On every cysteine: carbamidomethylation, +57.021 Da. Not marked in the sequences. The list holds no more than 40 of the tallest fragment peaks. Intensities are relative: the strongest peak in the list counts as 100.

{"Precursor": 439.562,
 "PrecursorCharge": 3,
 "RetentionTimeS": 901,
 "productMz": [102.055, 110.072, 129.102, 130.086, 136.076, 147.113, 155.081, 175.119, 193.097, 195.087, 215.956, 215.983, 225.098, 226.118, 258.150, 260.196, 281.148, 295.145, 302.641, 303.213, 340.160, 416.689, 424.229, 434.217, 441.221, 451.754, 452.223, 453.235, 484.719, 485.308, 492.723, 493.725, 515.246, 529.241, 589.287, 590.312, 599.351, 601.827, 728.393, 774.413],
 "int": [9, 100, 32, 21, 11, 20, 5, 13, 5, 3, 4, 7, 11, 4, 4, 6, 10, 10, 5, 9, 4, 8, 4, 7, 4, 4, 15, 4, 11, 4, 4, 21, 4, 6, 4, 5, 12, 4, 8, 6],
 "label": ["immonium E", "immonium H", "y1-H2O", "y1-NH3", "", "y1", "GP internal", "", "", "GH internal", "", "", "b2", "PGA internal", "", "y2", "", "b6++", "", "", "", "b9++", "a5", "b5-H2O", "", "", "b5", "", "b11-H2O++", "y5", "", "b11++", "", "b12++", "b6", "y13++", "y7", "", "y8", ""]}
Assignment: HSGIGHEGGPGALK - firm, 99%
Mods: none
Chemical formula: C56H89N19O18
Theoretical neutral mass: 1315.6633 Da
Share of listed intensity explained: 76%
Precursor neutral mass: 1315.664 Da

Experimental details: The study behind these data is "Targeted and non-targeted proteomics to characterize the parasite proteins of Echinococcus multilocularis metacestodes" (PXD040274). Species sampled: Echinococcus multilocularis. Conditions of this sample: material: metacestode vesicle tissue; method: nanoLC C18, Q Exactive, data-dependent label-free. Digested with trypsin. MS/MS fragmentation: HCD.